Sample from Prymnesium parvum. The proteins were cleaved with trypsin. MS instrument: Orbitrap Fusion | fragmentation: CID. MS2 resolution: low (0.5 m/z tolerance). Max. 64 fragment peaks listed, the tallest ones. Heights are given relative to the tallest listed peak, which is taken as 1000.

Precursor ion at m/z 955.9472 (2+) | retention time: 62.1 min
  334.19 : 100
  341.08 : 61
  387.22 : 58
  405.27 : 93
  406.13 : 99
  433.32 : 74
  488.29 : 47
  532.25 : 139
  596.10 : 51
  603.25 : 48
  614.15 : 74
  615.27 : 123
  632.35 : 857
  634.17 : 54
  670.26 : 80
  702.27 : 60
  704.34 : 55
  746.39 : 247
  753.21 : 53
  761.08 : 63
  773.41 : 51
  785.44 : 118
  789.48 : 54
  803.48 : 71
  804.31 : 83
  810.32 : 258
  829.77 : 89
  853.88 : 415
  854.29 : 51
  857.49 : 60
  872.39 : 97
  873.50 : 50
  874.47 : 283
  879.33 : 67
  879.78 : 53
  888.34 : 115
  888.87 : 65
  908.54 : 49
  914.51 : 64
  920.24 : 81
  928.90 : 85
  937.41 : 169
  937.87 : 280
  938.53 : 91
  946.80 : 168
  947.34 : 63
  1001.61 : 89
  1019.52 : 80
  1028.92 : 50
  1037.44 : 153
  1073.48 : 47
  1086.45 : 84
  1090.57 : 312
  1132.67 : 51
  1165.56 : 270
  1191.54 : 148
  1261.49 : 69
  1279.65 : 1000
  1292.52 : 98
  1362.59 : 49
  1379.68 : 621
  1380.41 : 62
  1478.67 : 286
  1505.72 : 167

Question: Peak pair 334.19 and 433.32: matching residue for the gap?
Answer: Here the gap is 99.13, a match for valine (V) with its residue mass of 99.07.

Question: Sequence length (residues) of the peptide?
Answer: A total of 18 residues.

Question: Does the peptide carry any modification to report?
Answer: Negative.

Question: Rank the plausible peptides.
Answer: FDAVVSTTSEKNPENSSV
Reliability: 99%
Close rivals: none

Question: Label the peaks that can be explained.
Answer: 334.19 (b3); 405.27 (a4); 406.13 (y4); 433.32 (b4); 532.25 (b5); 615.27 (y6-NH3); 632.35 (y6); 702.27 (b7-H2O); 746.39 (y7); 789.48 (y15²⁺); 803.48 (b8-H2O); 853.88 (b16²⁺); 857.49 (y8-NH3); 874.47 (y8); 908.54 (b9); 946.80 (prec-H2O²⁺); 1019.52 (b10-H2O); 1037.44 (b10); 1073.48 (y10-NH3); 1090.57 (y10); 1165.56 (b11); 1191.54 (y11); 1261.49 (b12-H2O); 1279.65 (b12); 1292.52 (y12); 1362.59 (y13-NH3); 1379.68 (y13); 1478.67 (y14); 1505.72 (b14)